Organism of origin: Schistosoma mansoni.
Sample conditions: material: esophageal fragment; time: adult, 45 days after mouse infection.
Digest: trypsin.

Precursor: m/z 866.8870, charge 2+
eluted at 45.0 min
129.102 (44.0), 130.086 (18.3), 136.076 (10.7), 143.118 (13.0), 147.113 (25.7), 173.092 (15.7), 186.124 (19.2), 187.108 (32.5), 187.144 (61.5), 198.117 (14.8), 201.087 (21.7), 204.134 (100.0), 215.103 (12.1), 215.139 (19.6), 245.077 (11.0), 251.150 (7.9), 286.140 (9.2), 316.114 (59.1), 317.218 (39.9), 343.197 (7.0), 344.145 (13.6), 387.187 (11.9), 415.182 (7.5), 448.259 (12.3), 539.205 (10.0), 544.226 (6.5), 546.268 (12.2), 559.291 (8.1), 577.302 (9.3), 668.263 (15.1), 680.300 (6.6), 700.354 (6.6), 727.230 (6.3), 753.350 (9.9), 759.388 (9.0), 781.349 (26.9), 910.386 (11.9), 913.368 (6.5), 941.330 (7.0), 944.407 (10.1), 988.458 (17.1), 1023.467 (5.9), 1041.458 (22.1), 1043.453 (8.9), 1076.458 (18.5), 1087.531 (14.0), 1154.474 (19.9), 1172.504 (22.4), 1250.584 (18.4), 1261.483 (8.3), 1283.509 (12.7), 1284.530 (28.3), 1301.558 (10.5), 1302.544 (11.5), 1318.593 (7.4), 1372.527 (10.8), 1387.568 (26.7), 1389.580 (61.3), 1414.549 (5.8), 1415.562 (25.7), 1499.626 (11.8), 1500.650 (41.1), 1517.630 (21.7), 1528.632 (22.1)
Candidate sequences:
* AEDVELTEDNAHLYN 90%
PTMs: none | Formula: C73H109N19O30 | Monoisotopic mass: 1731.7588 Da | Precursor error: +0.4 ppm | Cleavages seen: 6 of 14 | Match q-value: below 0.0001 | Source protein: ATP synthase subunit epsilon, mitochondrial (A0A5K4F785) | Species: Schistosoma mansoni | Neutral mass: 1731.759 Da | Residues whose order the peaks leave open: A1-E2, T7-A11, H12-N15
Marked peaks: 136.076 -> immonium Y; 173.092 -> a2; 201.087 -> b2; 316.114 -> b3; 387.187 -> a4; 415.182 -> b4; 544.226 -> b5; 546.268 -> y4; 1076.458 -> y9; 1301.558 -> y11-NH3; 1318.593 -> y11